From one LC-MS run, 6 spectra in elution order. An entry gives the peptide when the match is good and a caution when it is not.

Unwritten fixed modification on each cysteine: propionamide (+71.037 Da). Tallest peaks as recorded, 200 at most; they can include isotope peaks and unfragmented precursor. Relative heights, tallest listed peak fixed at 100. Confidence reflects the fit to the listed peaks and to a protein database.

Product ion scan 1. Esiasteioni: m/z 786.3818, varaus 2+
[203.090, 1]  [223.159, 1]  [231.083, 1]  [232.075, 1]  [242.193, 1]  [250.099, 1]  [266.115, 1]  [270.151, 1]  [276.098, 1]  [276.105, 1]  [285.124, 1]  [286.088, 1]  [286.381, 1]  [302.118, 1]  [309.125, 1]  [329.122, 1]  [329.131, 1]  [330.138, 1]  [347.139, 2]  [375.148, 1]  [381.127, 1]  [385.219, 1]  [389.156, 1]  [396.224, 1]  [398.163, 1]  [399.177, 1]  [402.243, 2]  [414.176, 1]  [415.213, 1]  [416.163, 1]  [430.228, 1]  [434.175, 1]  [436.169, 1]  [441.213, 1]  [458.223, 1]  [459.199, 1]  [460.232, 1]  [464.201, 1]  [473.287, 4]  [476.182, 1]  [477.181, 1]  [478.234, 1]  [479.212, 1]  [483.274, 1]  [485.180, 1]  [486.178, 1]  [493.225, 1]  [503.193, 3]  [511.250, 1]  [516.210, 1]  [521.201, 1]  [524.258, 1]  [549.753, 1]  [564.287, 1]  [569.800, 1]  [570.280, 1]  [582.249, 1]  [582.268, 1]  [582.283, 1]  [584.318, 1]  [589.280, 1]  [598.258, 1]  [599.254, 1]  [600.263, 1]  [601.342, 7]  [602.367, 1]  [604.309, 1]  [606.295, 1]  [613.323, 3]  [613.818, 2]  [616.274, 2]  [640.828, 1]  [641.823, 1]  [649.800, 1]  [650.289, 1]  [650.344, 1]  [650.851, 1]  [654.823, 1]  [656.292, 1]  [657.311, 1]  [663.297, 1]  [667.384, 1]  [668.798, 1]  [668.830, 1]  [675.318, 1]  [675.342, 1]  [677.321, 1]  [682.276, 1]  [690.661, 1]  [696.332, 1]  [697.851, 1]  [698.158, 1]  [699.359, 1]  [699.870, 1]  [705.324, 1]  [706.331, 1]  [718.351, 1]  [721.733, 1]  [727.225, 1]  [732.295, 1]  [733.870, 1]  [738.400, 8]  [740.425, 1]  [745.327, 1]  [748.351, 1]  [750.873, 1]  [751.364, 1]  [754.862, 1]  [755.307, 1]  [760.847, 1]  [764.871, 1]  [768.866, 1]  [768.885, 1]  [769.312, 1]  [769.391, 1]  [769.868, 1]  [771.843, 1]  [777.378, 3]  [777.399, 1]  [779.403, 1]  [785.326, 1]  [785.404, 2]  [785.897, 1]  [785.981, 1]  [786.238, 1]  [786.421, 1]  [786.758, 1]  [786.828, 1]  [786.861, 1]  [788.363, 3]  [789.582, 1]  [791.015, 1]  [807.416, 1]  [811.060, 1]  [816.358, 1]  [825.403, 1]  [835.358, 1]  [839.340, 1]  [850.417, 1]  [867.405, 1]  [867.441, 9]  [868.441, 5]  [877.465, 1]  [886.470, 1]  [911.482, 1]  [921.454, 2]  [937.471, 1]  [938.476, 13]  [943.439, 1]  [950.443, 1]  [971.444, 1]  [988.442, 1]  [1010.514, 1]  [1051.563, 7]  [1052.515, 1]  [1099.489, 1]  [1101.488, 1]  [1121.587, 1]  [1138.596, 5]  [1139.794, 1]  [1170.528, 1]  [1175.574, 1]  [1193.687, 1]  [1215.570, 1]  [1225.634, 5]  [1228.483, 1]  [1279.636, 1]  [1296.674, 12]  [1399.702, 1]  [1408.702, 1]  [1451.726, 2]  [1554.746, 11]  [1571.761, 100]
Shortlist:
* CTASSLAEHQANLR (prob. 0.99)
Chemical formula: C63H106N22O23S
Calculated monoisotopic mass: 1570.7522 Da
Error: -2.0 ppm
Cleavages seen: 11 of 13
What each peak is:
mz,ion
276.10,b(2)
329.13,b(3)-H2O
330.14,b(3)-H2O isotope
347.14,b(3)
385.22,y(3)-NH3
402.24,y(3)
416.16,b(4)-H2O
434.18,b(4)
473.29,y(4)
503.19,b(5)-H2O
521.20,b(5)
569.80,y(10) 2+
584.32,y(5)-NH3
601.34,y(5)
604.31,y(11)-H2O 2+
613.32,y(11) 2+
616.27,b(6)-H2O
699.36,y(13) 2+
705.32,b(7)
706.33,b(7) isotope
738.40,y(6)
777.38,prec-H2O 2+
816.36,b(8)-H2O
850.42,y(7)-NH3
867.44,y(7)
868.44,y(7) isotope
921.45,y(8)-NH3
938.48,y(8)
971.44,b(9)
1051.56,y(9)
1099.49,b(10)
1121.59,y(10)-NH3
1138.60,y(10)
1170.53,b(11)
1225.63,y(11)
1279.64,y(12)-NH3
1296.67,y(12)
1571.76,prec

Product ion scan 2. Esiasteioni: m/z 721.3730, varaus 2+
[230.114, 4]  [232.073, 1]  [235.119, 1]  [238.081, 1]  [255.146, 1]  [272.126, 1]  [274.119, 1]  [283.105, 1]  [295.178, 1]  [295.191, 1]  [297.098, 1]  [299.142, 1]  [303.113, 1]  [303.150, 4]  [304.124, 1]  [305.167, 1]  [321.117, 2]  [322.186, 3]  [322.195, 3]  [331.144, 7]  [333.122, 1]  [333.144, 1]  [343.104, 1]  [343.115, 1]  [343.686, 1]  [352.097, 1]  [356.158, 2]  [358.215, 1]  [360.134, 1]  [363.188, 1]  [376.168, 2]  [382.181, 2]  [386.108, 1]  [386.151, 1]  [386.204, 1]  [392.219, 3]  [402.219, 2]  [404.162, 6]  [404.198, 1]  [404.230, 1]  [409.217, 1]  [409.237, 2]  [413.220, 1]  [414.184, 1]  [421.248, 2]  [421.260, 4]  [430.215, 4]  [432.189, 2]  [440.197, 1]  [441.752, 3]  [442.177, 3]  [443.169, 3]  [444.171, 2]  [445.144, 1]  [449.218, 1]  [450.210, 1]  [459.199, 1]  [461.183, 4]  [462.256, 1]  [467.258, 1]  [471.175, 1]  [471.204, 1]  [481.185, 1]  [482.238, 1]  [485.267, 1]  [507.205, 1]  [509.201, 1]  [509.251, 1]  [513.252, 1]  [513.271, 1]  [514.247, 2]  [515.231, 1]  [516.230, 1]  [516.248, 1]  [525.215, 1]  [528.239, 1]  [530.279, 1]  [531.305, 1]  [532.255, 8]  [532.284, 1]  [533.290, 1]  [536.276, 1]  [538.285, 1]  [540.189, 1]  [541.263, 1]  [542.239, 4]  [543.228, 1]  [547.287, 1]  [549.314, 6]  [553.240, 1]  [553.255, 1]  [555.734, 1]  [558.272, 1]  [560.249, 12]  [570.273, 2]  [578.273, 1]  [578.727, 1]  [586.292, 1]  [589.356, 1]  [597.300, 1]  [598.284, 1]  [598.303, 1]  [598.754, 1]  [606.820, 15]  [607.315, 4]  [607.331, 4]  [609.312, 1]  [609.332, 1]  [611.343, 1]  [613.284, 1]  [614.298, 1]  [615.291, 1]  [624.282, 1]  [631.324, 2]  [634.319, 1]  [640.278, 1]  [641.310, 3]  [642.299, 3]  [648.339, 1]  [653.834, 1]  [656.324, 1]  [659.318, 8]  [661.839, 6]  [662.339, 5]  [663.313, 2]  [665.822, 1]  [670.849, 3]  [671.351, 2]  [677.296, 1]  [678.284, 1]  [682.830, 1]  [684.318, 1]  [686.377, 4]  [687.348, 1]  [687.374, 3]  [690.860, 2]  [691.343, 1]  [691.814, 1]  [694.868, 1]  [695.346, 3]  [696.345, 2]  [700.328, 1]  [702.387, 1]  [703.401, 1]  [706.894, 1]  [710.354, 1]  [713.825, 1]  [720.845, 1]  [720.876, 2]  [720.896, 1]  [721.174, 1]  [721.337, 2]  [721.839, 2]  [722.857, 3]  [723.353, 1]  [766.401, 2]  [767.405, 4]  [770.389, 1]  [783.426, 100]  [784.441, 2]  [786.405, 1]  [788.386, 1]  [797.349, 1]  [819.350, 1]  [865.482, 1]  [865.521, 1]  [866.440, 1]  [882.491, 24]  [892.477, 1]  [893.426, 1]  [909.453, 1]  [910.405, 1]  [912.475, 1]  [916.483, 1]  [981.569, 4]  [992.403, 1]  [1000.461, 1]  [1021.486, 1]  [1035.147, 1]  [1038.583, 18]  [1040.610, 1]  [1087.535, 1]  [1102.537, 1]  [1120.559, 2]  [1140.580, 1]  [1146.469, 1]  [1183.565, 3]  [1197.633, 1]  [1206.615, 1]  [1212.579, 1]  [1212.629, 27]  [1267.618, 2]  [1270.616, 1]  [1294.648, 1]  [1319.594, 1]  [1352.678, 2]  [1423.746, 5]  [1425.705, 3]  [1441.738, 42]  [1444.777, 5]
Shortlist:
* TQCGVVPHQVFR (prob. 0.99)
Chemical formula: C63H100N20O17S
Calculated monoisotopic mass: 1440.7296 Da
Error: +1.3 ppm
Cleavages seen: 11 of 11
What each peak is:
mz,ion
230.11,b(2)
232.07,CG internal
235.12,PH internal
303.11,QC internal
305.17,y(2)-NH3
322.19,y(2)
331.14,CGV internal
360.13,QCG internal
376.17,a(3)
386.15,b(3)-H2O
392.22,y(6) 2+
404.16,b(3)
404.23,y(3)-NH3
421.26,y(3)
430.22,CGVV internal
441.75,y(7) 2+
443.17,b(4)-H2O
459.20,QCGV internal
461.18,b(4)
531.31,y(4)-H2O
532.26,a(5)
532.28,y(4)-NH3
542.24,b(5)-H2O
543.23,b(5)-NH3
549.31,y(4)
560.25,b(5)
598.30,y(10)-NH3 2+
606.82,y(10) 2+
609.31,PHQVF internal
631.32,a(6)
634.32,b(11) 2+
641.31,b(6)-H2O
642.30,b(6)-NH3
659.32,b(6)
670.85,y(11) 2+
671.35,y(11) 2+ isotope
686.38,y(5)
687.37,y(5) isotope
766.40,y(6)-NH3
783.43,y(6)
865.48,y(7)-NH3
882.49,y(7)
893.43,b(8)
981.57,y(8)
1021.49,b(9)
1038.58,y(9)
1102.54,b(10)-H2O
1120.56,b(10)
1212.63,y(10)
1267.62,b(11)
1441.74,prec

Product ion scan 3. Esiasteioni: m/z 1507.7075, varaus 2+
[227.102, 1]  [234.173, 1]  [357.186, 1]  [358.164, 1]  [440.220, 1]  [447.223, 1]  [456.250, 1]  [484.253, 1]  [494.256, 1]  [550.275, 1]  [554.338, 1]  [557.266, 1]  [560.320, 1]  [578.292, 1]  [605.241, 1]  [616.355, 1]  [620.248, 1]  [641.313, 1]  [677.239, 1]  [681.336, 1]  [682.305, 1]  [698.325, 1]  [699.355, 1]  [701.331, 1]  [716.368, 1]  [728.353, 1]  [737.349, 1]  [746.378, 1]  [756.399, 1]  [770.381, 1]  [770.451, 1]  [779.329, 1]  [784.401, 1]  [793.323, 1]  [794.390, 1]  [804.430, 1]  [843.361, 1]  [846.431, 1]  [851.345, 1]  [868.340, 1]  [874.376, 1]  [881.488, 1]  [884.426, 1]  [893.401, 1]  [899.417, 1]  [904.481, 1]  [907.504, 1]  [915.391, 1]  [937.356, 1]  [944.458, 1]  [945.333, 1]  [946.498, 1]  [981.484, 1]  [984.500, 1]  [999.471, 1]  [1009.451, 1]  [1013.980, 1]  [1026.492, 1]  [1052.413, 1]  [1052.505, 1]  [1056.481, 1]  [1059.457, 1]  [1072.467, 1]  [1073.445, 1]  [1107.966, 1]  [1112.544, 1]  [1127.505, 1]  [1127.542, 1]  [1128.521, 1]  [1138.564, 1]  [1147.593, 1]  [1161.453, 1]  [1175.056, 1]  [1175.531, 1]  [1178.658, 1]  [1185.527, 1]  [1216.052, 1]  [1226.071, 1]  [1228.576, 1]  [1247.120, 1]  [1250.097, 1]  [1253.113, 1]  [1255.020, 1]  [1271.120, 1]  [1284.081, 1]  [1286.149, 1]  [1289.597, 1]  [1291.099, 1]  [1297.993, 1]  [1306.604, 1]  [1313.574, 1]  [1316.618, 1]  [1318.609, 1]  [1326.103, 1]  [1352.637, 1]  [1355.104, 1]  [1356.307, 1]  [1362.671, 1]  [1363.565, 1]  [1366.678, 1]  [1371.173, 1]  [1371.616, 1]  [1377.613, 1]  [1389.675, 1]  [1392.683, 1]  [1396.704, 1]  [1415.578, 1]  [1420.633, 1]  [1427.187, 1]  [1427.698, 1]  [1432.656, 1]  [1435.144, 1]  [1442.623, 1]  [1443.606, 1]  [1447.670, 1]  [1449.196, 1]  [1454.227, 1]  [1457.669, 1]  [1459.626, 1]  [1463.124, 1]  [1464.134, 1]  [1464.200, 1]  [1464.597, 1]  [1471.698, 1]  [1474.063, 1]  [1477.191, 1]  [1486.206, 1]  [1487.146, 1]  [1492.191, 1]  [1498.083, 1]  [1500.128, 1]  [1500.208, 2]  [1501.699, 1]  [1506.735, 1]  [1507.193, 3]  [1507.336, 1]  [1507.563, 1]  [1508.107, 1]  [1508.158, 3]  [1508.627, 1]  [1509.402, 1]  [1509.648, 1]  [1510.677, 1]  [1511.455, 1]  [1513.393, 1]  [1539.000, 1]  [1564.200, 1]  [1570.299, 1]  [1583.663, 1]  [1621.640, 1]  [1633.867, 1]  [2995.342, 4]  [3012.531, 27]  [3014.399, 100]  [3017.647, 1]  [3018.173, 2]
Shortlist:
* QVEVDAQQCMLEILDTAGTEQFTAM[Oxidation]R (prob. 0.55)
What each peak is:
mz,ion
456.25,b(4)
641.31,y(5)
770.38,b(7)
999.47,y(8)
1056.48,y(9)
1072.47,b(9)
1127.51,y(10)
1228.58,y(11)
1316.62,b(11)
1392.68,y(13)-CH4SO
1435.14,y(25)-NH3 2+
3014.40,prec

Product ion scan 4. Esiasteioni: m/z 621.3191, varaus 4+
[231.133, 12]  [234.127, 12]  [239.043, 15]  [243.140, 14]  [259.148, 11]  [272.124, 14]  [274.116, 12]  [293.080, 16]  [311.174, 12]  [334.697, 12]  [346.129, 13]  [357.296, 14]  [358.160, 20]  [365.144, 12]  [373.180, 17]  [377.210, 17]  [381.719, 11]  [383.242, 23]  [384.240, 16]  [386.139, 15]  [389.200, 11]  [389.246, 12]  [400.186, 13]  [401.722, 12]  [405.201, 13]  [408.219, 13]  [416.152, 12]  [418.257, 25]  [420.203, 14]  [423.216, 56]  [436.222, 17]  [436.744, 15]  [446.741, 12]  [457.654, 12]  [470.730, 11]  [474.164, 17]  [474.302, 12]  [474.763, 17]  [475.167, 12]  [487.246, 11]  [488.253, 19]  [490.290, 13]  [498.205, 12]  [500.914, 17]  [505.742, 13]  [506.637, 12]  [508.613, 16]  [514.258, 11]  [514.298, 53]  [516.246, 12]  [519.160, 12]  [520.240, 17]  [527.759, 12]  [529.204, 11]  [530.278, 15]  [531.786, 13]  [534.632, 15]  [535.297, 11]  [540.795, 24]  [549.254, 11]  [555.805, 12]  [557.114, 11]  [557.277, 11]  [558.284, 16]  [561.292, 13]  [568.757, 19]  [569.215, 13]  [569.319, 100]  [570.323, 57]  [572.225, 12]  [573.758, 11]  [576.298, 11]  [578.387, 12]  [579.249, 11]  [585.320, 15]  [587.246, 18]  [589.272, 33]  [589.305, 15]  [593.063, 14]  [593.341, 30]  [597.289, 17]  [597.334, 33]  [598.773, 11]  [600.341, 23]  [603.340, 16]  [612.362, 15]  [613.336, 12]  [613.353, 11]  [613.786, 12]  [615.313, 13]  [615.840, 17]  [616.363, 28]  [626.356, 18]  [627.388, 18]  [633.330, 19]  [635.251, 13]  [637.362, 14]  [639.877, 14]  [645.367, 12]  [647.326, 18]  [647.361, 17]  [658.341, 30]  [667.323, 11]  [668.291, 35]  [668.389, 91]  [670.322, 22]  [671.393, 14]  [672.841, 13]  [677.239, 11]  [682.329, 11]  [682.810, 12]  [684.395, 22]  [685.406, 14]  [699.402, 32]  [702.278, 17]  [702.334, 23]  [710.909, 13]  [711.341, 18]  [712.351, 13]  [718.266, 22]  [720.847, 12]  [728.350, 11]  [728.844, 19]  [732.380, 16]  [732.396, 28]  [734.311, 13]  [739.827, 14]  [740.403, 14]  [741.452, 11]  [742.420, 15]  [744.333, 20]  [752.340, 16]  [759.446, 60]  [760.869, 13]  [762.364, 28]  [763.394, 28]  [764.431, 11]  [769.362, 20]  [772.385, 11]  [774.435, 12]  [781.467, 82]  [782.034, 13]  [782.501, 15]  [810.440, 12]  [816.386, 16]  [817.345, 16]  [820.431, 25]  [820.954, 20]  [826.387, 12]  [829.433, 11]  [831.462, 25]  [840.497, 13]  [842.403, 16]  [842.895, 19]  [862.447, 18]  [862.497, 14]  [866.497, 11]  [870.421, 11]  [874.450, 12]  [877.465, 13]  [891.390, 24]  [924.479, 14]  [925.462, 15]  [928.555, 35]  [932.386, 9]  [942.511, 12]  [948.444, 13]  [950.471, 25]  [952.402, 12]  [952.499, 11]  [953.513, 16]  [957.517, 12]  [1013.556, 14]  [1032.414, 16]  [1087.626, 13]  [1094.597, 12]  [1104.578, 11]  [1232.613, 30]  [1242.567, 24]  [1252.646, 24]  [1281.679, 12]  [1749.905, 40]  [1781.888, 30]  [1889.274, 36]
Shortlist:
* NPDM[Oxidation]LFTIHPVDGTFLVWHVK (prob. 0.90)
Chemical formula: C117H172N28O30S
Calculated monoisotopic mass: 2481.2515 Da
Error: -1.7 ppm
Cleavages seen: 9 of 20
What each peak is:
mz,ion
334.70,y(5) 2+
383.24,y(3)
474.16,b(4)
535.30,y(9)-NH3 2+
569.32,y(4)
570.32,y(4) isotope
587.25,b(5)
668.39,y(5)
670.32,b(6)-CH4SO
734.31,b(6)
764.43,y(6)-NH3
769.36,b(14)-NH3 2+
781.47,y(6)
817.35,b(7)-H2O
842.40,b(15)-H2O 2+
842.90,b(15)-NH3 2+
928.56,y(7)
948.44,b(8)

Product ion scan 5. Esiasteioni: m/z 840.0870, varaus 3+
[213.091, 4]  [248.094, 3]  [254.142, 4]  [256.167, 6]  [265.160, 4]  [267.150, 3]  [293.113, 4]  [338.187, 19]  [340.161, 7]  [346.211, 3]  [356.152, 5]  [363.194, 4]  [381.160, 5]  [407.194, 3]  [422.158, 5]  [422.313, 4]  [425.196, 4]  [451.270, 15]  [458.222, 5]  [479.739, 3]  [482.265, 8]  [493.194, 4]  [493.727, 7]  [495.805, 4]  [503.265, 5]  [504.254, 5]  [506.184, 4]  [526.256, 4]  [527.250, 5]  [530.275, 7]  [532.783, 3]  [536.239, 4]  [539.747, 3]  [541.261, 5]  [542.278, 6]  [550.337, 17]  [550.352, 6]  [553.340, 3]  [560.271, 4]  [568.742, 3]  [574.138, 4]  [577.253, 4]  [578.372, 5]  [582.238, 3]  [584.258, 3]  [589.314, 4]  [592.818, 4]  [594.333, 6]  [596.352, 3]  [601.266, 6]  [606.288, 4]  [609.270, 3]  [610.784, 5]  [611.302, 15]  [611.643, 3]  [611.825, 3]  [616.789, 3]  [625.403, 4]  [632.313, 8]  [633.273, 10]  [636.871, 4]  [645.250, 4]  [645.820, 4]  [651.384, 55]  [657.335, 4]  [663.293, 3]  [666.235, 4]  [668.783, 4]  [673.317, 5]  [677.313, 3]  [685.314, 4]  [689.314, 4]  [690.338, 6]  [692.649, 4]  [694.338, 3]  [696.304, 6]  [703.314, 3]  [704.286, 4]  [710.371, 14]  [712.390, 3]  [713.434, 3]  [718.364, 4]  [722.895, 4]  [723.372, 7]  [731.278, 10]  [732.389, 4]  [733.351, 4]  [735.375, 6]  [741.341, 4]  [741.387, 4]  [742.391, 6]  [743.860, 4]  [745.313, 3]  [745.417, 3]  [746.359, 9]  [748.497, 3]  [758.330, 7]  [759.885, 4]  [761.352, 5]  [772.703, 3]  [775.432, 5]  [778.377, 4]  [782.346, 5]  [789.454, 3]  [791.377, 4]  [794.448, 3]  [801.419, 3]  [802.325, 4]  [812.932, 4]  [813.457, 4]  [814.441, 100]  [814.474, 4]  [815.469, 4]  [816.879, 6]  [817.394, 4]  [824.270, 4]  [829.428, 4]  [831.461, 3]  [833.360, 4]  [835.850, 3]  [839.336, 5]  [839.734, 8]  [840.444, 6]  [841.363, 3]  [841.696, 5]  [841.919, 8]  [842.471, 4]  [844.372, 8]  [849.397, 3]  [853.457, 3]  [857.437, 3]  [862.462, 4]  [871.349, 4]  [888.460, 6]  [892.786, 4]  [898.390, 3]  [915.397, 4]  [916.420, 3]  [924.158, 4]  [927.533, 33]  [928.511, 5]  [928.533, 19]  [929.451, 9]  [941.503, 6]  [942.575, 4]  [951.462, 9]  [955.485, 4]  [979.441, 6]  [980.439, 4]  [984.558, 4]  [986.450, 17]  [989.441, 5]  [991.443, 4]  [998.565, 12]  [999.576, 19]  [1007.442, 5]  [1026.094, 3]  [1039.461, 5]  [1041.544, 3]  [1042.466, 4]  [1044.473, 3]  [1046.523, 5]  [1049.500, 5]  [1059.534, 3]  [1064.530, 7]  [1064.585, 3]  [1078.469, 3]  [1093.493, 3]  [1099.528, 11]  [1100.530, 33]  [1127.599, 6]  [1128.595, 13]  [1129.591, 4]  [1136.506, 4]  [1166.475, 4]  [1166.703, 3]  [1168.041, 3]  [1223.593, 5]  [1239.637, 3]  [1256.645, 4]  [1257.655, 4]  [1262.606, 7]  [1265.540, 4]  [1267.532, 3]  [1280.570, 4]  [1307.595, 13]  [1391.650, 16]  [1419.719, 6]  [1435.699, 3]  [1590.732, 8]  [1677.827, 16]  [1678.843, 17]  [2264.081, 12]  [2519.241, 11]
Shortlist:
* ALAPEEVEM[Oxidation]LYEEALYTVLYR (prob. 0.99)
Chemical formula: C115H176N24O37S
Calculated monoisotopic mass: 2517.2349 Da
Error: +1.7 ppm
Cleavages seen: 15 of 20
What each peak is:
mz,ion
256.17,b(3)
293.11,YE internal
338.19,y(2)
422.16,YEE internal
451.27,y(3)
482.27,b(5)
493.19,YEEA internal
550.34,y(4)
584.26,PEEVE internal
611.30,b(6)
651.38,y(5)
710.37,b(7)
814.44,y(6)
927.53,y(7)
928.53,y(7) isotope
986.45,b(9)
998.57,y(8)
1099.53,b(10)
1127.60,y(9)
1239.64,y(10)-NH3
1256.65,y(10)
1257.66,y(10) isotope
1262.61,b(11)
1391.65,b(12)
1419.72,y(11)

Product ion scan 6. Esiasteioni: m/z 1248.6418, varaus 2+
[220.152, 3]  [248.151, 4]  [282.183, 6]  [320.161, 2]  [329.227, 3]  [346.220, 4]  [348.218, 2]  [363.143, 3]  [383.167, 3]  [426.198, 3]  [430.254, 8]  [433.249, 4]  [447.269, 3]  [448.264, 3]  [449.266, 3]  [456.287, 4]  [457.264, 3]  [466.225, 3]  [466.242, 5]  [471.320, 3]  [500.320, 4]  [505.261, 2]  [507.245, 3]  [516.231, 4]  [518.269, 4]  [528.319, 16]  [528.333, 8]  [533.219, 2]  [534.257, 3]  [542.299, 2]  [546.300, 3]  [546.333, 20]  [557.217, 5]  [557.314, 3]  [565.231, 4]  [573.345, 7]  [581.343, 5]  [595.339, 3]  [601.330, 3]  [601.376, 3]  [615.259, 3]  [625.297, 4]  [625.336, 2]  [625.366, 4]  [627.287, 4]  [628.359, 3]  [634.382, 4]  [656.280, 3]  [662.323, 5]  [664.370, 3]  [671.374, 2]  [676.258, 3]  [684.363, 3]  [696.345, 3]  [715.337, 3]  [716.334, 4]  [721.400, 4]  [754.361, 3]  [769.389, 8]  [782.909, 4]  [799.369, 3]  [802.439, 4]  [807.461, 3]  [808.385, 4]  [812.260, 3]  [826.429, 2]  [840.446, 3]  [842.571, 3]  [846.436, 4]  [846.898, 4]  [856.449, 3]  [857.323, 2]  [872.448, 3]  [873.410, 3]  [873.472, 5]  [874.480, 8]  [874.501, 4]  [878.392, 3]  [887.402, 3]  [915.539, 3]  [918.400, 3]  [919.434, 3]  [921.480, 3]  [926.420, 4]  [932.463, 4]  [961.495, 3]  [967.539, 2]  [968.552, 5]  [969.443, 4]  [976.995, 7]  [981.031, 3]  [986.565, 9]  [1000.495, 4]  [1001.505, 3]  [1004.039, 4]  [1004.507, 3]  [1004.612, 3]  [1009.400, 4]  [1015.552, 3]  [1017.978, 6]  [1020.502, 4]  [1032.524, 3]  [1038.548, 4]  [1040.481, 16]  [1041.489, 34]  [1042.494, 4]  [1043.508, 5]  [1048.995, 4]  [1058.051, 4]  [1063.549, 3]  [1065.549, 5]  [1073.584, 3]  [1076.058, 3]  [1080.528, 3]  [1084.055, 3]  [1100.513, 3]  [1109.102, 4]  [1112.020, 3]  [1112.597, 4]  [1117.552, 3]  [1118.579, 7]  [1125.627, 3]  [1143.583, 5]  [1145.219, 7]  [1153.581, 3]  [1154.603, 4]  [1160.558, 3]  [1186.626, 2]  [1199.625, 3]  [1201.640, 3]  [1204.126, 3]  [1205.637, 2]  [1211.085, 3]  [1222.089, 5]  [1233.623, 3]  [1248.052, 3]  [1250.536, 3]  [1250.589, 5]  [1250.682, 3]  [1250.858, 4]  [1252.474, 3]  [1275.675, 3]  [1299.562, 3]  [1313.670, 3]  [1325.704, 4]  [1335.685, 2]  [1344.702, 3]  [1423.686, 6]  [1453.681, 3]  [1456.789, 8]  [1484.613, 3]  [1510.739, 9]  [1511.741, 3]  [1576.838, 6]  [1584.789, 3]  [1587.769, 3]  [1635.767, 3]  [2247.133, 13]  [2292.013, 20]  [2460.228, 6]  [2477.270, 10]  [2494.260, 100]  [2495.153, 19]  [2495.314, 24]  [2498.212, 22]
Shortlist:
* VFVSLPTELEDLIPEVEEFYK (prob. 0.90)
Chemical formula: C118H178N22O37
Calculated monoisotopic mass: 2495.2723 Da
Error: -1.3 ppm
Cleavages seen: 8 of 20
What each peak is:
mz,ion
346.22,b(3)
433.25,b(4)
528.32,b(5)-H2O
546.33,b(5)
625.34,y(10)-NH3 2+
625.37,b(6)-H2O
715.34,y(5)
873.47,b(8)
926.42,y(7)-NH3
968.55,b(9)-H2O
986.57,b(9)
1032.52,y(17) 2+
1040.48,y(8)
1076.06,y(18) 2+
1153.58,y(9)
1325.70,b(12)-H2O
1456.79,b(13)
1510.74,y(12)
1511.74,y(12) isotope

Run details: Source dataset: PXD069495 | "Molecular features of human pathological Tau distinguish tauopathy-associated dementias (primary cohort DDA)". The sample is from Homo sapiens. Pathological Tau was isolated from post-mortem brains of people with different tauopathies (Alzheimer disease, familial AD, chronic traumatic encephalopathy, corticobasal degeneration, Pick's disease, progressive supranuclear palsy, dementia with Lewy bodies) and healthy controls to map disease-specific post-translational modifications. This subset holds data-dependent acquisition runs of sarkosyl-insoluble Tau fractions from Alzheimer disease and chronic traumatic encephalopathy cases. Sample details: material: cerebral cortex; clinical group: chronic traumatic encephalopathy; extract: sarkosyl-insoluble fraction. Proteolysis: trypsin. The experiment used timsTOF Pro as its mass spectrometer.